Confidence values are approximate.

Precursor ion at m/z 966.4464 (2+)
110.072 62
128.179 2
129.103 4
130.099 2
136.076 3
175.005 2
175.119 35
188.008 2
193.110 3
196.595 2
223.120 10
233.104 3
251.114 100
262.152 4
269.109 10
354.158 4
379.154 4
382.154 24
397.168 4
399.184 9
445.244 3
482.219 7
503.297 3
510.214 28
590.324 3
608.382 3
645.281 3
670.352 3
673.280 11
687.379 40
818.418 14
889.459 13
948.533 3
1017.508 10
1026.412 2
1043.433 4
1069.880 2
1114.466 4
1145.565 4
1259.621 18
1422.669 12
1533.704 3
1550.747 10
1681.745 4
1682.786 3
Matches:
1. [+42.0106]-AHMQYNQQAMPSGLASR, probability 99%
Molecular formula: C80H126N26O26S2 | Calculated monoisotopic mass: 1930.8778 Da | Mass error: +0.2 ppm | Matched intensity: 91% | Cleavages seen: 13 of 16 | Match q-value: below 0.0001 | Source protein: Uncharacterized protein (NCU07238, Q7RWA8) | Position in protein: 2-18 | Order not shown by the fragments: A1-H2, G13-A15
Fragment assignments:
110.072 62 H immonium
128.179 2 none
129.103 4 none
130.099 2 none
136.076 3 Y immonium
175.005 2 none
175.119 35 y1
188.008 2 none
193.110 3 none
196.595 2 none
223.120 10 a2
233.104 3 b2-H2O
251.114 100 b2
262.152 4 y2
269.109 10 internal HM
354.158 4 a3
379.154 4 none
382.154 24 b3
397.168 4 internal HMQ
399.184 9 none
445.244 3 none
482.219 7 a4
503.297 3 y5
510.214 28 b4
590.324 3 y6
608.382 3 none
645.281 3 a5
670.352 3 y7-NH3
673.280 11 b5
687.379 40 y7
818.418 14 y8
889.459 13 y9
948.533 3 none
1017.508 10 y10
1026.412 2 b8-NH3
1043.433 4 b8
1069.880 2 none
1114.466 4 b9
1145.565 4 y11
1259.621 18 y12
1422.669 12 y13
1533.704 3 y14-NH3
1550.747 10 y14
1681.745 4 y15
1682.786 3 none

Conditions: Biological source: Neurospora crassa. The proteins had been digested by trypsin. Spectra from Q Exactive.